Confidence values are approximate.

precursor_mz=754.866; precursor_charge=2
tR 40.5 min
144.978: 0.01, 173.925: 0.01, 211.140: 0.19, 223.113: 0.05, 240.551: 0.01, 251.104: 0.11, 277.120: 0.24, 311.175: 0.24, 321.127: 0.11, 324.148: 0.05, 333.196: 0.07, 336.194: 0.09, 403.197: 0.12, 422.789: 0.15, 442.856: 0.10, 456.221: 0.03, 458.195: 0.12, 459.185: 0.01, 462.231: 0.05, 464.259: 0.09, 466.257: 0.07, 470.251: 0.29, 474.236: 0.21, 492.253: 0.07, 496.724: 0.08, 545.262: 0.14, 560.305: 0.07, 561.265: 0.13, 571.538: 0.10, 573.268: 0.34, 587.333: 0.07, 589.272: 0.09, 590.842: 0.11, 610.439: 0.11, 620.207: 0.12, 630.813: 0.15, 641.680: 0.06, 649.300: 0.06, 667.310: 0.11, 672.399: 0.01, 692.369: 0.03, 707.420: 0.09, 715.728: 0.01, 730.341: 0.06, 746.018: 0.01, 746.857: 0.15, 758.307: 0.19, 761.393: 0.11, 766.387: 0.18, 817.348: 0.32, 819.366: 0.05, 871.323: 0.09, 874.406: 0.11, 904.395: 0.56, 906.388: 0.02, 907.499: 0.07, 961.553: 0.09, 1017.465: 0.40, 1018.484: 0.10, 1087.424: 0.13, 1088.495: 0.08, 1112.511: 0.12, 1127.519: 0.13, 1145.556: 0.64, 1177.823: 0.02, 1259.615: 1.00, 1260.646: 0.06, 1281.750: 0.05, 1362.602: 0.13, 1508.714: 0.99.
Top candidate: SYLGAISSEMHWK [0.50] or SYLGALSSEMHWK [0.50]
Observed mass: 1507.717 Da
Annotation under the best match:
mz,ion
333.196,y2+
470.251,y3+
730.341,y5+
904.395,y7+
1017.465,y8+
1145.556,y10+
573.268,y10++
251.104,b2+
492.253,b5+
692.369,b7+
1362.602,b12+
1127.519,y10-H2O+
403.197,b4-H2O+
474.236,b5-H2O+
587.333,b6-H2O+
761.393,b8-H2O+
223.113,a2+
336.194,a3+

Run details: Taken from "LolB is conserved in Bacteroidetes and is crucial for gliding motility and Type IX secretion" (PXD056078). The sample is from Flavobacterium johnsoniae. Proteins were cut into peptides with trypsin. These spectra were measured on timsTOF Pro.